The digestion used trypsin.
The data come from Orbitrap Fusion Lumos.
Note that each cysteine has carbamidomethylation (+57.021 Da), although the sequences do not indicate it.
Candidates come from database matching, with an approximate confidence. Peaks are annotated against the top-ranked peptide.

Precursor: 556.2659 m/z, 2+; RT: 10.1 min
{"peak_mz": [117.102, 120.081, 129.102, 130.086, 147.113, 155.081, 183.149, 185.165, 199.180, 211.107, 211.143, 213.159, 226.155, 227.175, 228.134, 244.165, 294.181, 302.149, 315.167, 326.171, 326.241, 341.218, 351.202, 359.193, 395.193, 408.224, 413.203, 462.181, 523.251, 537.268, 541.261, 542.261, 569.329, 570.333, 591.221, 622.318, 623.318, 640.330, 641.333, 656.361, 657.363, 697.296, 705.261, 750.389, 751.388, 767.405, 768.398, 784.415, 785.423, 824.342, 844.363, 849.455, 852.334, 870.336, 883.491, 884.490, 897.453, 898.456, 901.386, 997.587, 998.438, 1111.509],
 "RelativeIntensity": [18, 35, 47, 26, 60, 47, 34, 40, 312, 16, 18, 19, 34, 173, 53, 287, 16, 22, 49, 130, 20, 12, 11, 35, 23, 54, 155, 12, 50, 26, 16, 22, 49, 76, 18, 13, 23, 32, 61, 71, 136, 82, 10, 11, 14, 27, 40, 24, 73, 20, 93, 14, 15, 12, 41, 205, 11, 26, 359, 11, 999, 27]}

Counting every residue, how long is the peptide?
Number of residues: 10.

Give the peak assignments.
998.438	y9
901.386	y8
844.363	y7
697.296	y6
147.113	y1
408.224	y4
129.102	y1-H2O
155.081	int PG
120.081	immonium F
183.149	a2
537.268	y5
130.086	y1-NH3
302.149	int PGF
211.143	b2
591.221	int PGFCE
294.181	y2
462.181	int PGFC
351.202	y3

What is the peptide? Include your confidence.
* IPGFCEGGFK	99%